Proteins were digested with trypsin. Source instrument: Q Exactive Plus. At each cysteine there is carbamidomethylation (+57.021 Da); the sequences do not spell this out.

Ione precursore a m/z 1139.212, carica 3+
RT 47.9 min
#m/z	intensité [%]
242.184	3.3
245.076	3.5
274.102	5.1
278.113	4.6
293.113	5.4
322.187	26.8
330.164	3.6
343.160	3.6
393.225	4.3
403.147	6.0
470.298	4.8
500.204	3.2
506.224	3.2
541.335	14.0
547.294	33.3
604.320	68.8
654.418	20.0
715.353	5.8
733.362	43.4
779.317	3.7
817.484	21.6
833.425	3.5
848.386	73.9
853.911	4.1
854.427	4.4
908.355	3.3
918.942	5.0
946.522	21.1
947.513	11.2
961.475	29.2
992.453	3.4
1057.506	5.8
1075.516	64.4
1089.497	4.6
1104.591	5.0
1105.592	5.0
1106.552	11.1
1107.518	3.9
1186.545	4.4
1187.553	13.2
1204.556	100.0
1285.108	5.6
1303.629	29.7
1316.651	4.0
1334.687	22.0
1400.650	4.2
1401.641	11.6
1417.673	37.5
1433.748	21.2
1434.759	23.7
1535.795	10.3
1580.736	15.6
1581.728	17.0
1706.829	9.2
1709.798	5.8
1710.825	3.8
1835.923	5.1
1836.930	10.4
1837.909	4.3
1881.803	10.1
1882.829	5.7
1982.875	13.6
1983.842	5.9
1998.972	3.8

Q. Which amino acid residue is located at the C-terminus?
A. That is arginine (R).

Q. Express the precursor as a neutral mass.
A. The value is 3414.614 Da, the product of (m/z − 1.00728) and 3.

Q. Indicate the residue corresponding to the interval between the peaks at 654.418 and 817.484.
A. It works out to 163.066, which fits tyrosine (Y) (residue mass 163.063).

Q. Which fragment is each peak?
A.
322.187 → y2 +FR
393.225 → y3 +A
547.294 → y5 +PG
604.320 → y6 +G
733.362 → y7 +E
848.386 → y8 +D
961.475 → y9 +L
1075.516 → y10 +N
1204.556 → y11 +E
1303.629 → y12 +V
1417.673 → y13 +N
1580.736 → y14 +Y
1709.798 → y15 +E
1881.803 → y17 +GD
1982.875 → y18 +T
242.184 → b2 +LK
470.298 → b4 +LD
541.335 → b5 +A
654.418 → b6 +L
817.484 → b7 +Y
946.522 → b8 +E
1104.591 → b10 +GT
1334.687 → b12 +TE
1433.748 → b13 +V
1706.829 → b16 +TGD
1998.972 → b18 +EY
1106.552 → b20(2+) +NV
715.353 → y7-H2O
1057.506 → y10-H2O
1186.545 → y11-H2O
1400.650 → y13-NH3
245.076 → int(DE)
274.102 → int(TGD)
278.113 → int(YN)
293.113 → int(YE)
330.164 → int(TEV)
343.160 → int(NVE)
403.147 → int(TGDE)
506.224 → int(EYNV)
1105.592 → b10 isotope
1434.759 → b13 isotope
1581.728 → y14 isotope

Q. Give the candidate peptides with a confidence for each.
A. LKLDALYEGTTEVTGDEYNVENLDEGPGAFR
Certainty: 0.99

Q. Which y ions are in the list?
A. y2, y3, y5, y6, y7, y8, y9, y10, y11, y12, y13, y14, y15, y17 and y18.

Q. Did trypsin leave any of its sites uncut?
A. 1 (after K2).

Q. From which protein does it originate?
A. Large ribosomal subunit protein uL18 (NEZAVI_LOCUS10697, A0A9P0HGZ5), residues 113 to 143.

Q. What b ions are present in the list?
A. b2, b4, b5, b6, b7, b8, b10, b12, b13, b16, b18 and b20.